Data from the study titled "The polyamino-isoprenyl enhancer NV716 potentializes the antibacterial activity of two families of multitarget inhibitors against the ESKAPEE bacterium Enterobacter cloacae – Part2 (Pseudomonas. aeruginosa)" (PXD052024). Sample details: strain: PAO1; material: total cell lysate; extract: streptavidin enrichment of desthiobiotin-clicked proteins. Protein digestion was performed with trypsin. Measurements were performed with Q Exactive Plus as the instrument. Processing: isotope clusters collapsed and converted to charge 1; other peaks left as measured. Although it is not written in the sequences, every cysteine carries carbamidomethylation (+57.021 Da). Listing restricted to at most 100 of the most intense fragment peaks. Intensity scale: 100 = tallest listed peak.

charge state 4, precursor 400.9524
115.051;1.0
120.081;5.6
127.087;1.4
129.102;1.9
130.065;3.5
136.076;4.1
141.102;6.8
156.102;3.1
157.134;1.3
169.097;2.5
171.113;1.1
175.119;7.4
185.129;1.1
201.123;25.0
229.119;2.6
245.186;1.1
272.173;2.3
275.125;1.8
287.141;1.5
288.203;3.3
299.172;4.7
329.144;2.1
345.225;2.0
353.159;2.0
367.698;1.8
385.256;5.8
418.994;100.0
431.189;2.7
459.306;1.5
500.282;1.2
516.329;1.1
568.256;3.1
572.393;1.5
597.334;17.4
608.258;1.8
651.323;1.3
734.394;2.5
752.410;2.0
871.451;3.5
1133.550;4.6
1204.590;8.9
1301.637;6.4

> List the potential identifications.
DIAPAFDHHPDLPR (high)

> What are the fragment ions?
175.119 [y1+], 272.173 [y2+], 385.256 [y3+], 500.282 [y4+], 597.334 [y5+], 299.172 [y5++], 734.394 [y6+], 367.698 [y6++], 871.451 [y7+], 1133.550 [y9+], 1204.590 [y10+], 1301.637 [y11+], 651.323 [y11++], 229.119 [b2+], 201.123 [a2+], 431.189 [int PAFD], 120.081 [immonium F]

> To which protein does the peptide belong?
Putative quercetin 2,3-dioxygenase PA1205 (PA1205, Q9I4D3), residues 147 to 160.

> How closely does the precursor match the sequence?
Referenced to the computed m/z of 400.9521, the error is +0.7 ppm.

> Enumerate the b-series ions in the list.
b2.

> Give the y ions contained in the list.
y1, y2, y3, y4, y5, y6, y7, y9, y10 and y11.